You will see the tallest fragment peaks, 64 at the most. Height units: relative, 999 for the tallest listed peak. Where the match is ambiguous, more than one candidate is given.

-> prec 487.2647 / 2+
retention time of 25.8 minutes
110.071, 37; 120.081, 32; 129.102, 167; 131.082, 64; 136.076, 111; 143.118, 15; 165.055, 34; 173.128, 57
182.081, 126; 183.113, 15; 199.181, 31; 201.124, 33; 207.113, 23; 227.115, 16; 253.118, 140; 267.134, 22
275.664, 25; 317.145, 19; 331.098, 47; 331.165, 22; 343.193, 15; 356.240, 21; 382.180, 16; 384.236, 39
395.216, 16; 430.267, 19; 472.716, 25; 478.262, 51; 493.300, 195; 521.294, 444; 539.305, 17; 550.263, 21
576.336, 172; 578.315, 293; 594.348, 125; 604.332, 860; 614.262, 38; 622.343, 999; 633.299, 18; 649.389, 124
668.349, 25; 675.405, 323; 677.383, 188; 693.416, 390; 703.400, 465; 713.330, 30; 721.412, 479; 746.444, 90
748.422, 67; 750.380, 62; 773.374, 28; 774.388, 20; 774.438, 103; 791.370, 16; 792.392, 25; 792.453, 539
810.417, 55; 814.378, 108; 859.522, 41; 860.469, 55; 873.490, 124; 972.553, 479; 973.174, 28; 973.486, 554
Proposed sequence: GRVAHTVAY
Reliability: 99%
Modifications: none
Theoretical neutral mass: 972.5141 Da
Mass error: +0.8 ppm
Explained intensity: 59%
What each peak is: 110.071 -> Imm-H, 136.076 -> Imm-Y, 173.128 -> internal TV-CO, 182.081 -> y1, 183.113 -> internal TV-H2O, 201.124 -> internal TV, 253.118 -> y2, 331.165 -> y6++, 356.240 -> a4, 384.236 -> b4, 478.262 -> precursor-H2O++, 493.300 -> a5, 521.294 -> b5, 594.348 -> a6, 604.332 -> b6-H2O, 622.343 -> b6, 693.416 -> a7, 703.400 -> b7-H2O, 721.412 -> b7, 774.438 -> b8-H2O, 792.453 -> b8

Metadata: organism=Homo sapiens. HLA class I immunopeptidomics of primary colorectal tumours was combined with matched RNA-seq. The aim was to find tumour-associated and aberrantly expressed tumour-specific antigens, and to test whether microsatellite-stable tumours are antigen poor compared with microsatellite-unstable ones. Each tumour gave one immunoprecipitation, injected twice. The sample: material: primary tumor tissue (colon); clinical group: colorectal adenocarcinoma; extract: HLA class I peptides (W6/32 immunoprecipitation). No protease was used to prepare these peptides. Instrument for these spectra: Orbitrap Ascend.